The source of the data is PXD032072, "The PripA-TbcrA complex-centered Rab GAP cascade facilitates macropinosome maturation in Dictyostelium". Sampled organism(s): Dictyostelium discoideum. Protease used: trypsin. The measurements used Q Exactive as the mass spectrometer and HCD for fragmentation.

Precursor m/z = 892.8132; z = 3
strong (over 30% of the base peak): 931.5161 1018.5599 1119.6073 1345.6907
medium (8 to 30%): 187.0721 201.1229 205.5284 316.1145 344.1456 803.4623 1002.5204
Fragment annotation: 803.4623 is y7; 931.5161 is y9; 1018.5599 is y10; 1119.6073 is y11; 1002.5204 is b9; 187.0721 is int(EG); 201.1229 is int(VT); 344.1456 is int(VED)
Sequence: FKEGDNVLVVEDLVTSGASVLETVR
Posterior probability: 60%
Competing matches: none of these, 40%